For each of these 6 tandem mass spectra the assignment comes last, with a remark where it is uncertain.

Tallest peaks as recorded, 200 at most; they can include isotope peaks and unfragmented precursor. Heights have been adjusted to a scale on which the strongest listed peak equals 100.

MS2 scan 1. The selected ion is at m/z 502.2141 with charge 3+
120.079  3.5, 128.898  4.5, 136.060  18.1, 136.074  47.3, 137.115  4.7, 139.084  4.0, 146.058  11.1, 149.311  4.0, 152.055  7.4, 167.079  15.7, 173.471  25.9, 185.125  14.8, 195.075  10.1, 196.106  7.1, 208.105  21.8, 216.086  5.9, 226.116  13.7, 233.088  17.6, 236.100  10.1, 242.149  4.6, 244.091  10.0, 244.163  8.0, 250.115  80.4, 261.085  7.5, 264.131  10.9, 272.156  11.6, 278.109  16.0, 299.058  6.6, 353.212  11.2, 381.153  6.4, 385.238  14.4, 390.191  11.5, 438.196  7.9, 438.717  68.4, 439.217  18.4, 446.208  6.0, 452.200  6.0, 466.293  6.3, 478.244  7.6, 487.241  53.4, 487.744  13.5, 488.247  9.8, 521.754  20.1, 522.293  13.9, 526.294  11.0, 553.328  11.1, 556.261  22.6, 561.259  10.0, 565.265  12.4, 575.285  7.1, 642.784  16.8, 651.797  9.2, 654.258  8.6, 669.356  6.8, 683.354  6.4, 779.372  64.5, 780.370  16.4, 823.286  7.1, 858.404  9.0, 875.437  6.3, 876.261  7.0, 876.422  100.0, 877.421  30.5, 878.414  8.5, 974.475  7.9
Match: NYSS(+79.97)PPPC(+57.02)HLSR(+10.01)
P(correct): 95%
Mods: phosphorylation on S4, carbamidomethylation on C8 and a heavy SILAC label on R12; Monoisotopic mass: 1503.6205 Da; Error: -0.0 ppm; Matched intensity: 61%; Protein's organism: Homo sapiens; Precursor neutral mass: 1503.620 Da
Annotated peaks: 136.074 Y immonium | 185.125 y_1 | 250.115 a_2 | 261.085 b_2-17 | 272.156 y_2 | 278.109 b_2 | 385.238 y_3 | 390.191 y_6(2+) | 438.717 y_7(2+) | 439.217 y_7(2+) isotope | 487.241 y_8(2+) | 487.744 y_8(2+) isotope | 488.247 y_8(2+) 2nd isotope | 521.754 y_9-98(2+) | 522.293 y_4 | 565.265 y_10-98(2+) | 779.372 y_6 | 780.370 y_6 isotope | 823.286 b_7 | 858.404 y_7-18 | 876.422 y_7 | 877.421 y_7 isotope | 878.414 y_7 2nd isotope

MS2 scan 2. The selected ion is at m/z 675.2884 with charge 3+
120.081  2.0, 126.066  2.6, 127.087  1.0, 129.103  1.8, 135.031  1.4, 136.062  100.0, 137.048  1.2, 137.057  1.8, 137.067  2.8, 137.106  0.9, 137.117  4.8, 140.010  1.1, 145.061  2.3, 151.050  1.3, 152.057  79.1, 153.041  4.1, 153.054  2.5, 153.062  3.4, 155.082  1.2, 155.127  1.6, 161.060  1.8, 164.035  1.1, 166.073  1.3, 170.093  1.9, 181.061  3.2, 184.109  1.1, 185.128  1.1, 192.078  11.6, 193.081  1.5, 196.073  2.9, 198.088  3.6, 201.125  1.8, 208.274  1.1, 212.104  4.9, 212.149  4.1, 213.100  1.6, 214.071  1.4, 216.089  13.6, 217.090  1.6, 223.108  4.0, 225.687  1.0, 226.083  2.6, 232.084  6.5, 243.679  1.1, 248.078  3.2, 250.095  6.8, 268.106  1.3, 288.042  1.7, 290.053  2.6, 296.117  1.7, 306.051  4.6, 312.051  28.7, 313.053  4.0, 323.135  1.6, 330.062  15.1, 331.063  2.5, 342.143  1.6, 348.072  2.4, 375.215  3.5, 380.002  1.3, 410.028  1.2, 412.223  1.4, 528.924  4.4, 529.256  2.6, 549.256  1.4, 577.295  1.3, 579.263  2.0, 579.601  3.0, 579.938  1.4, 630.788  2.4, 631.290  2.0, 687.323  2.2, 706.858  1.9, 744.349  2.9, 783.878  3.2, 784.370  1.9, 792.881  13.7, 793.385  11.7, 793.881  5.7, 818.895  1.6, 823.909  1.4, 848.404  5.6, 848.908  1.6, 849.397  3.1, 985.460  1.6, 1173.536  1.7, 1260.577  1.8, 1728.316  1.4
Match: GSS(+79.97)QPNLSTSHSEQEYGK(+8.01)
P(correct): 85%
Not ruled out: GS(+79.97)SQPNLSTSHSEQEYGK(+8.01) (confidence 10%)
Localization is not certain.
Mods: phosphorylation on S3 and a heavy SILAC label on K18; Monoisotopic mass: 2022.8411 Da; Error: +1.1 ppm; Matched intensity: 24%; Protein's organism: Homo sapiens; Precursor neutral mass: 2022.843 Da
Annotated peaks, taking the likeliest candidate: 137.117 y_1-18 | 145.061 b_2 | 155.127 y_1 | 212.149 y_2 | 312.051 b_3 | 313.053 b_3 isotope | 342.143 b_4-98 | 375.215 y_3 | 630.788 y_11(2+) | 631.290 y_11(2+) isotope | 687.323 y_12(2+) | 744.349 y_13(2+) | 783.878 y_14-18(2+) | 784.370 y_14-18(2+) isotope | 792.881 y_14(2+) | 793.385 y_14(2+) isotope | 793.881 y_14(2+) 2nd isotope | 848.404 y_7 | 849.397 y_7 isotope | 985.460 y_8 | 1173.536 y_10 | 1260.577 y_11

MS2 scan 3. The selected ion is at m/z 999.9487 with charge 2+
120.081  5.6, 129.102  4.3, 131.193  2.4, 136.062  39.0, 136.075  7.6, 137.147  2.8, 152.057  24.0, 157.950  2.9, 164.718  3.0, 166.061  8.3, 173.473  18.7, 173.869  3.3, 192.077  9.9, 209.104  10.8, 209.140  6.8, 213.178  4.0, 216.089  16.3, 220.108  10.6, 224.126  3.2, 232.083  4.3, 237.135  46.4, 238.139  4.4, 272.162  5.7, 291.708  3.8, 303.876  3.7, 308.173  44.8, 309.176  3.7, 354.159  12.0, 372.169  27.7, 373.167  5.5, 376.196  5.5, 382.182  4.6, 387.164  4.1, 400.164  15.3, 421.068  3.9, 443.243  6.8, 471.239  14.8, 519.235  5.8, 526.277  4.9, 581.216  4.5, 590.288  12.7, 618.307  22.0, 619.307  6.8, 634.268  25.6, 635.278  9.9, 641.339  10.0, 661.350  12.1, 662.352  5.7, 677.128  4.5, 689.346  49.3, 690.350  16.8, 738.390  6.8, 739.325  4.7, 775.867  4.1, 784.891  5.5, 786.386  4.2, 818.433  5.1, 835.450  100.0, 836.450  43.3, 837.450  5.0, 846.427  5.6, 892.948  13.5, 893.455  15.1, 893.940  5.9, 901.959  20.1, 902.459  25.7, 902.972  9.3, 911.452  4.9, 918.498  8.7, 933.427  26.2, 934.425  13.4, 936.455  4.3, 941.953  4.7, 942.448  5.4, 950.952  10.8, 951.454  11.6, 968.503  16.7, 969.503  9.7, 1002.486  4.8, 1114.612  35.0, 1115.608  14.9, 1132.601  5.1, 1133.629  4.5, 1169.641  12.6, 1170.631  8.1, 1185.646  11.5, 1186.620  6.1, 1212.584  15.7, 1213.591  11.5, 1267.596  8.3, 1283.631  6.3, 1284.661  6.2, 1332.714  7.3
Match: VHAYFAPVT(+79.97)PPPS(+79.97)VGGSR
P(correct): 90%
Not ruled out: VHAYFAPVT(+79.97)PPPSVGGS(+79.97)R (confidence 5%)
Localization is not certain.
Mods: phosphorylation on T9 and phosphorylation on S13; Monoisotopic mass: 1997.8802 Da; Error: +1.3 ppm; Matched intensity: 51%; Protein's organism: Homo sapiens; Precursor neutral mass: 1997.883 Da
Annotated peaks, taking the likeliest candidate: 120.081 F immonium | 136.075 Y immonium | 209.104 HA internal | 209.140 a_2 | 237.135 b_2 | 238.139 b_2 isotope | 308.173 b_3 | 309.176 b_3 isotope | 372.169 HAY internal | 373.167 HAY internal isotope | 376.196 y_4 | 382.182 AYF internal | 443.243 a_4 | 471.239 b_4 | 519.235 HAYF internal | 618.307 b_5 | 619.307 b_5 isotope | 641.339 y_7-98 | 661.350 a_6 | 662.352 a_6 isotope | 689.346 b_6 | 690.350 b_6 isotope | 738.390 y_8-98 | 739.325 y_7 | 835.450 y_9-98 | 836.450 y_9-98 isotope | 837.450 y_9-98 2nd isotope | 933.427 y_9 | 934.425 y_9 isotope | 968.503 b_9-98 | 969.503 b_9-98 isotope | 1212.584 y_12-98 | 1213.591 y_12-98 isotope | 1283.631 y_13-98

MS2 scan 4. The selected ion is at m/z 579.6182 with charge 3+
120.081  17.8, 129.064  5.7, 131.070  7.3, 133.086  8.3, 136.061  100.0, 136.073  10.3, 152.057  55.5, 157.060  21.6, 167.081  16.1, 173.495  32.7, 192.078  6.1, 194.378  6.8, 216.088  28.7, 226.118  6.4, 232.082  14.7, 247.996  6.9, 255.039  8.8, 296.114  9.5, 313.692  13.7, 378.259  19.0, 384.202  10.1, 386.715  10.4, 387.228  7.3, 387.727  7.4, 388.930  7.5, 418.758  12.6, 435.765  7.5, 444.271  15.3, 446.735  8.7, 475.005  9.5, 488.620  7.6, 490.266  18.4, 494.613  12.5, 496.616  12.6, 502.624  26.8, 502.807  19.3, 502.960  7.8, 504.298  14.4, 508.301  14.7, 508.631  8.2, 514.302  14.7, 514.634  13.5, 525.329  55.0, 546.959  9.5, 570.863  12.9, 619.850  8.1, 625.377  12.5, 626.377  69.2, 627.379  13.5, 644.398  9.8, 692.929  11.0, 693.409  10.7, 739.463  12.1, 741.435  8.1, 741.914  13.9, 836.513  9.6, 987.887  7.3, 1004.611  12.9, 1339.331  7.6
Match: SS(+79.97)PFK(+8.01)VS(+79.97)PLTFGR(+10.01)K(+8.01)
P(correct): 80%
Not ruled out: S(+79.97)SPFK(+8.01)VS(+79.97)PLTFGR(+10.01)K(+8.01) (confidence 20%)
Localization is not certain.
Protein's organism: Homo sapiens; Precursor neutral mass: 1735.833 Da
Annotated peaks, taking the likeliest candidate: 120.081 F immonium | 157.060 b_2-98 | 255.039 b_2 | 313.692 y_5(2+) | 378.259 y_3 | 418.758 y_7(2+) | 502.807 y_9-98(2+) | 508.301 y_4-17 | 525.329 y_4 | 546.959 parent-98(3+) | 570.863 y_10-98(2+) | 619.850 y_10(2+) | 626.377 y_5 | 627.379 y_5 isotope | 644.398 y_11-98(2+) | 692.929 y_12-98(2+) | 739.463 y_6 | 741.914 y_12(2+) | 836.513 y_7 | 1004.611 y_9-98

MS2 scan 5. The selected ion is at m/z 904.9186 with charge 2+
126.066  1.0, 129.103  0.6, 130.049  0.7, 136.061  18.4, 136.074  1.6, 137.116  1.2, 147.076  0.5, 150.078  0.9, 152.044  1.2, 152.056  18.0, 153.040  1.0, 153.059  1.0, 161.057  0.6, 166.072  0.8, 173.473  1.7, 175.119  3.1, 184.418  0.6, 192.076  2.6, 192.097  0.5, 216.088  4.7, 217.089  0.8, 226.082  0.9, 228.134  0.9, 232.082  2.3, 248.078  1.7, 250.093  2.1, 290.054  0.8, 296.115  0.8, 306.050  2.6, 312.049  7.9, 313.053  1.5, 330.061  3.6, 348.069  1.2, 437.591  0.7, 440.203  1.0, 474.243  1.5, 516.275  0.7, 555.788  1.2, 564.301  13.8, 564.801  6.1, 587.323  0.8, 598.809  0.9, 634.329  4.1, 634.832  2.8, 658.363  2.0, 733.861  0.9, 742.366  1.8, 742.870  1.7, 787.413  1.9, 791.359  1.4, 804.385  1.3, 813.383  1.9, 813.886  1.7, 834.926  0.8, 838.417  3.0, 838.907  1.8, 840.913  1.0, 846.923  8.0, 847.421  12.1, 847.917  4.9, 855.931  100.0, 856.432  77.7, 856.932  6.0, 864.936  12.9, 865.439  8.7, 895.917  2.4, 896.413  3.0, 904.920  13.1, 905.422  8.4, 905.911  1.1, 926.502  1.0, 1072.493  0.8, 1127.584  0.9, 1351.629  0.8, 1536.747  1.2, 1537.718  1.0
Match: no reliable match
Precursor neutral mass: 1807.823 Da

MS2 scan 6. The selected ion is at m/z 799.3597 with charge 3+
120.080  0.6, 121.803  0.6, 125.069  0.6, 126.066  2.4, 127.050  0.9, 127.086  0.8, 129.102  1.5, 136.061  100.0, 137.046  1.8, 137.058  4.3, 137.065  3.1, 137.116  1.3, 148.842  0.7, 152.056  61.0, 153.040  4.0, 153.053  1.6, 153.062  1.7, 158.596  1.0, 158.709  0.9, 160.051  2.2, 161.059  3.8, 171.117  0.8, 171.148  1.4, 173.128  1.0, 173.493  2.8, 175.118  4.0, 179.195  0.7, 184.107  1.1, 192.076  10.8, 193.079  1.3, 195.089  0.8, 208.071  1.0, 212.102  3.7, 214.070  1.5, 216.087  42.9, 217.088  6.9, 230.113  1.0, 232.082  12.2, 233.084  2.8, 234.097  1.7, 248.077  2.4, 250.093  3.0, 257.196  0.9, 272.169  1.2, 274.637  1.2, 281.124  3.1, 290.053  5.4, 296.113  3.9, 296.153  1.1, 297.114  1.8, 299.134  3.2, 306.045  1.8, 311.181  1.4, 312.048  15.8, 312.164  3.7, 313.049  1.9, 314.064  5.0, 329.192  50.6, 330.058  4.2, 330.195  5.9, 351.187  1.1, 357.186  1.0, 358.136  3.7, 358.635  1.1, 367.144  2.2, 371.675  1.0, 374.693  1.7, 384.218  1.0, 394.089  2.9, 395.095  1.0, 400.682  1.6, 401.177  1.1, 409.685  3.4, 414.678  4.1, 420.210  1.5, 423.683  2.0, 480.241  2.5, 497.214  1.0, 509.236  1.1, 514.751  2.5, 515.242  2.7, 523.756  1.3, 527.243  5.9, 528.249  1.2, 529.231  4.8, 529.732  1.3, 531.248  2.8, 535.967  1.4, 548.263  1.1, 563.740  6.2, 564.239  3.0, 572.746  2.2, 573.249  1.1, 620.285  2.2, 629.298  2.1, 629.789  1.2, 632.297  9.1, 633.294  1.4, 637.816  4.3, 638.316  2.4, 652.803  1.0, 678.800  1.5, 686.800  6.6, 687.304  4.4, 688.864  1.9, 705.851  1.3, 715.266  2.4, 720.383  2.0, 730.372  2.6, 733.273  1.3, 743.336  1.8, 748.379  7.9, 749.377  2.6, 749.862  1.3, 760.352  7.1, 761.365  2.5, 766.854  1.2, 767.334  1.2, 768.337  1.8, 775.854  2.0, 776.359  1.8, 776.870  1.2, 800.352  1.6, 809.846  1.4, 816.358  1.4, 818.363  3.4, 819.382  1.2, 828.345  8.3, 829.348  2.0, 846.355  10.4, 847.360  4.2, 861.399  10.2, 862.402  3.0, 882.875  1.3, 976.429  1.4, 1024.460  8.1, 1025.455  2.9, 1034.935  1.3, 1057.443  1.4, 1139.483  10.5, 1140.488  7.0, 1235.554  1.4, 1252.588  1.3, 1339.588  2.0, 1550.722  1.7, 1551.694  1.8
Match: HGRS(+79.97)QSLPNSLDYTQTSDPGR
P(correct): 98%
Mods: phosphorylation on S4; Monoisotopic mass: 2395.0554 Da; Error: +0.8 ppm; Matched intensity: 42%; Protein's organism: Homo sapiens; Precursor neutral mass: 2395.057 Da
Annotated peaks: 175.118 y_1 | 195.089 b_2 | 274.637 b_5-98(2+) | 281.124 PNS-18 internal | 299.134 PNS internal | 311.181 y_3-18 | 312.164 y_3-17 | 329.192 y_3 | 330.195 y_3 isotope | 351.187 b_3 | 358.136 b_6-18(2+) | 358.635 b_6-18(2+) isotope | 367.144 b_6(2+) | 371.675 y_7-18(2+) | 374.693 b_7-98(2+) | 414.678 b_7-18(2+) | 420.210 b_4-98 | 423.683 b_7(2+) | 480.241 b_9-98(2+) | 523.756 b_10-98(2+) | 527.243 PNSLD internal | 528.249 PNSLD internal isotope | 529.231 b_9(2+) | 529.732 b_9(2+) isotope | 531.248 y_5 | 548.263 b_5-98 | 563.740 b_10-18(2+) | 564.239 b_10-18(2+) isotope | 572.746 b_10(2+) | 573.249 b_10(2+) isotope | 620.285 b_11-18(2+) | 629.298 b_11(2+) | 629.789 b_11(2+) isotope | 632.297 y_6 | 633.294 y_6 isotope | 637.816 b_12-98(2+) | 638.316 b_12-98(2+) isotope | 686.800 b_12(2+) | 687.304 b_12(2+) isotope | 715.266 b_6-18 | 733.273 b_6 | 743.336 y_7-17 | 748.379 b_7-98 | 749.377 b_7-98 isotope | 760.352 y_7 | 761.365 y_7 isotope | 766.854 y_14-18(2+) | 767.334 y_14-17(2+) | 768.337 b_13(2+) | 775.854 y_14(2+) | 776.359 y_14(2+) isotope | 776.870 y_14(2+) 2nd isotope | 809.846 b_14-18(2+) | 818.363 a_7 | 828.345 b_7-18 | 829.348 b_7-18 isotope | 846.355 b_7 | 847.360 b_7 isotope | 861.399 y_8 | 862.402 y_8 isotope | 882.875 b_15(2+) | 1024.460 y_9 | 1025.455 y_9 isotope | 1057.443 b_9 | 1139.483 y_10 | 1140.488 y_10 isotope | 1235.554 y_11-17 | 1252.588 y_11 | 1339.588 y_12 | 1550.722 y_14

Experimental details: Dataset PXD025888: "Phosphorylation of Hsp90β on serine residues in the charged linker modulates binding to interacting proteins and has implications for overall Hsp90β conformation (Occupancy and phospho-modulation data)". The biological material was derived from Homo sapiens. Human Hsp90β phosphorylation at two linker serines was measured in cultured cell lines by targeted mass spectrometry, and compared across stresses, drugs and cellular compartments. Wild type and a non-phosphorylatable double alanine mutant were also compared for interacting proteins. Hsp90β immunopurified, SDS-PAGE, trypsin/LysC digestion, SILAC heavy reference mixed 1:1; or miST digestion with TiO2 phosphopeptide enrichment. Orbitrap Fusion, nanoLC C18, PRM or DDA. Measurements were performed with Orbitrap Fusion as the instrument.